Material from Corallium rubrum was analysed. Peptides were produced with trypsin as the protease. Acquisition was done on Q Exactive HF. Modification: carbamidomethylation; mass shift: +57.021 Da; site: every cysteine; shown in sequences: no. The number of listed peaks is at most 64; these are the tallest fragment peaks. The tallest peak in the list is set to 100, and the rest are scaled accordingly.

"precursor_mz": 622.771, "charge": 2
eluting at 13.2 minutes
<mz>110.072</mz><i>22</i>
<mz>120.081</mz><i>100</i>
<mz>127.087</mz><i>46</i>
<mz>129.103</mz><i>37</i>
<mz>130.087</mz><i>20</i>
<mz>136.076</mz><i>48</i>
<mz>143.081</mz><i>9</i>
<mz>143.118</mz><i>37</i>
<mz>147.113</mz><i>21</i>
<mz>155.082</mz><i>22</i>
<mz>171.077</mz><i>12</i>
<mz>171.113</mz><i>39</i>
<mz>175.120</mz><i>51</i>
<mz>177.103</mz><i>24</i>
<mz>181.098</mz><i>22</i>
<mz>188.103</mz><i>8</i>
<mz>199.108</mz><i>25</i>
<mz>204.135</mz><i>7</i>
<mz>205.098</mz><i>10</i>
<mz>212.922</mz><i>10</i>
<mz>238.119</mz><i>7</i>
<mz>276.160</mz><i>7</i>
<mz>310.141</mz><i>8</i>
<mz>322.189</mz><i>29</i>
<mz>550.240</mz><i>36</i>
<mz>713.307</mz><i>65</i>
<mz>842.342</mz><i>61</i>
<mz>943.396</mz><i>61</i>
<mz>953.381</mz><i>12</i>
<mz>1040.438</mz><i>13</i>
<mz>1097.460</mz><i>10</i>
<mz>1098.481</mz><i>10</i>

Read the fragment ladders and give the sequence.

The precursor appears at m/z 622.771 with charge 2+; its neutral mass is 1243.527 Da.

y series from the C-terminal end, starting value H2O + H+ (19.018):
y1 175.120: +156.102 = R
y? 550.240: +375.120 = a stretch of undetermined residues
y? 713.307: +163.067 = Y
y? 842.342: +129.035 = E
y? 943.396: +101.054 = T
y? 1040.438: +97.042 = P
y? 1097.460: +57.022 = G
From the final y ion to the full peptide (MH+): 147.07 = F

So far the sequence reads FGPTEY[375.120]R, with masses in place of the unread parts.

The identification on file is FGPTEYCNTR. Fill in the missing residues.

375.120 = C[Carbamidomethyl]NT (calculated 375.121)
The whole peptide comes to 1243.529 Da, against 1243.527 measured.

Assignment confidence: firm
Peak labels: 120.081 is immonium F, 713.307 is y5+, 943.396 is y7+, 842.342 is y6+, 175.120 is y1+, 136.076 is immonium Y, 127.087 is internal GP-CO, 171.113 is internal PT-CO, 550.240 is y4+, 199.108 is internal PT, 177.103 is a2+, 181.098 is internal PT-H2O, 155.082 is internal GP, 1040.438 is y8+, 1097.460 is y9+, 205.098 is b2+